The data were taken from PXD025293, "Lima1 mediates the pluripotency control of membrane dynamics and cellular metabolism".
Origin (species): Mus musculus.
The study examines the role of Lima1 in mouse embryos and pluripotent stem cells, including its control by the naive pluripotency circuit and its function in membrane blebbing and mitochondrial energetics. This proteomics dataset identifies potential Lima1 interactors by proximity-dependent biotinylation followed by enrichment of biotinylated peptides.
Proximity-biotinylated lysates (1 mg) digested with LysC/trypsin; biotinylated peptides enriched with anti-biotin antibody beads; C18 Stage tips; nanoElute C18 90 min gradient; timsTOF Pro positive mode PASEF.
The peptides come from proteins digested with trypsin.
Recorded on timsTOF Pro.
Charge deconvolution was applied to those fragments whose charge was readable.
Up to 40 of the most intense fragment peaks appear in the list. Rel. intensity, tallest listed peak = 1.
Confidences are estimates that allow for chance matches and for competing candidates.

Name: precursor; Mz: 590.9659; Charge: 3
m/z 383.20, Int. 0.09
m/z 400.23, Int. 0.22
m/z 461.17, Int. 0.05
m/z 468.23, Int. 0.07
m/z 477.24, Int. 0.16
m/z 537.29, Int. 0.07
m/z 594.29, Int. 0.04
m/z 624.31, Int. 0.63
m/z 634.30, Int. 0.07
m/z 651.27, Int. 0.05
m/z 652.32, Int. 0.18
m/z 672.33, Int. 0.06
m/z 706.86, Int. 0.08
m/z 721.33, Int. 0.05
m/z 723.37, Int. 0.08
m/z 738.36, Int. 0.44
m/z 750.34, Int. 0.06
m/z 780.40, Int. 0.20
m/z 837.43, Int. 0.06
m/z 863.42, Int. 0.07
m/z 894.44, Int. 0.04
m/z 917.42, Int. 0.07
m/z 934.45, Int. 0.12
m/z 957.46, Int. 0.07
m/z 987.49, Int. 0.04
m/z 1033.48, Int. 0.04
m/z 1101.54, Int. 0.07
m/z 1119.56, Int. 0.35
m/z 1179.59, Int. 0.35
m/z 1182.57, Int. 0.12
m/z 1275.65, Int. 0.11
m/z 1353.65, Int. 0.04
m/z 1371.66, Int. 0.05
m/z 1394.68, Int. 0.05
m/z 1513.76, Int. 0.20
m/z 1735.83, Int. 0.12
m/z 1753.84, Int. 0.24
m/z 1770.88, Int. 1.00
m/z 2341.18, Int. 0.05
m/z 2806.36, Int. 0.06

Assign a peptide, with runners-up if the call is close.
WATHGVPNAVNSHPQR (prob. 99%)

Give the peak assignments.
400.23 (y3); 537.29 (y4); 624.31 (y5); 738.36 (y6); 837.43 (y7); 1119.56 (y10); 1275.65 (y12); 706.86 (y13 2+); 1513.76 (y14); 652.32 (b6); 863.42 (b8); 934.45 (b9); 1371.66 (b13); 383.20 (y3-NH3); 721.33 (y6-NH3); 1101.54 (y10-H2O); 917.42 (b9-NH3); 1353.65 (b13-H2O); 1770.88 (prec)